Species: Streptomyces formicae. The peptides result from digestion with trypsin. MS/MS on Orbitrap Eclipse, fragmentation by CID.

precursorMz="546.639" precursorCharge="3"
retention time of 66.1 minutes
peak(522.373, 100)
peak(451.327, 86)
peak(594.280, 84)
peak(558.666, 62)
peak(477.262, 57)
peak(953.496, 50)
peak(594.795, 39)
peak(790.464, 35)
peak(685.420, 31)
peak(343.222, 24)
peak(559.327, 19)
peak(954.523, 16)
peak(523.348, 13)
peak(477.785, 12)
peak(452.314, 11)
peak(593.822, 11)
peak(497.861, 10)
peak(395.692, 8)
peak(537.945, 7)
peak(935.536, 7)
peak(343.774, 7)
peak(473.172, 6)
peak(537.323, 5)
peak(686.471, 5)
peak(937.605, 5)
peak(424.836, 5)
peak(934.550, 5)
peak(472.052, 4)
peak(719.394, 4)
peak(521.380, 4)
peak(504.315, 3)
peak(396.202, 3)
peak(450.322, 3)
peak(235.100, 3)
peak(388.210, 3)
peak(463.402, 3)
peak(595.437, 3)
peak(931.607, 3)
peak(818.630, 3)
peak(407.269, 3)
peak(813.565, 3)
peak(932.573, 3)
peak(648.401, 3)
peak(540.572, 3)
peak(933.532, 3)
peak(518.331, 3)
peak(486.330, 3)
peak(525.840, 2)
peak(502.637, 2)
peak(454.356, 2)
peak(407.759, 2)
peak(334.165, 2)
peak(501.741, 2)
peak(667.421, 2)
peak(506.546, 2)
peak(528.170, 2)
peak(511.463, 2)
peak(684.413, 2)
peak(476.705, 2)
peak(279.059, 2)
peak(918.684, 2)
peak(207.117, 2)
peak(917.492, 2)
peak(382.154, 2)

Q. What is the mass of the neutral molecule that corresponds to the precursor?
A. Computed: 1636.895 Da. Method: (m/z − 1.00728) × 3.

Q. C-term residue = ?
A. Lysine, written K.

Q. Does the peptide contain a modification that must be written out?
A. Yes, report a TMTpro tag on the N-terminus and a TMTpro tag on K9.

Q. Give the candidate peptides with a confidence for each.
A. {"[+304.2071]-EGLDAYYAK[+304.2071]": 0.99}

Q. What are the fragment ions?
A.
343.22: y3(2+)
451.33: y1
522.37: y2
593.82: y8-18(2+)
667.42: y3-18
685.42: y3
719.39: b4
790.46: b5
953.50: b6

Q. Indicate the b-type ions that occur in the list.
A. b4, b5 and b6.

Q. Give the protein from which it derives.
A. D-hydantoinase (KY5_6703, A0A291QJ36), residues 107 to 115.

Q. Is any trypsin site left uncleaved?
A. No missed sites.

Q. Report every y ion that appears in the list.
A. y1, y2 and y3.